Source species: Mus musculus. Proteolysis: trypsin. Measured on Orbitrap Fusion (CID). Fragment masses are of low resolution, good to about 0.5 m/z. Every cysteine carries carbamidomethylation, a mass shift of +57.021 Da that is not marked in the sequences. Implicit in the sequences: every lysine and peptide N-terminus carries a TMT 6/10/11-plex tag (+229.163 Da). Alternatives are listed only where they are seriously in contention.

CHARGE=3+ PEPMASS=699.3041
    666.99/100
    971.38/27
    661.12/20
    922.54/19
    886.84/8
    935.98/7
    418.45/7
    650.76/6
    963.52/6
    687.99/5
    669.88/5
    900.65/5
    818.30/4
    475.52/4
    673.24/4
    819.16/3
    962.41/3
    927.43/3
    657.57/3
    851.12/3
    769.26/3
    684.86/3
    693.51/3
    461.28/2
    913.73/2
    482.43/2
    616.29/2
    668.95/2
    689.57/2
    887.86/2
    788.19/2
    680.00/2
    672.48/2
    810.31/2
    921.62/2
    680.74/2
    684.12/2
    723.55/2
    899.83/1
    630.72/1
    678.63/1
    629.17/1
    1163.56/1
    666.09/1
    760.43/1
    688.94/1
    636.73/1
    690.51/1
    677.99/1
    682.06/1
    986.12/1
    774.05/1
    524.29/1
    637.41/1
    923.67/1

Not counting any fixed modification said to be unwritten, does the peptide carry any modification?
Yes, as follows: phosphorylation on S5.

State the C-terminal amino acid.
Histidine [H].

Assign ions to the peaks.
* 418.45 = b5-H3PO4++
* 461.28 = y4
* 475.52 = b6-H3PO4++
* 666.99 = precursor-H3PO4+++
* 693.51 = precursor-H2O+++
* 818.30 = b11++
* 851.12 = b12-H3PO4++
* 886.84 = b13-H3PO4++
* 962.41 = y8
* 971.38 = b14++

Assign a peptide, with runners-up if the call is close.
1) NHRES(ph)NSNQCVYAAH (prob. 98%)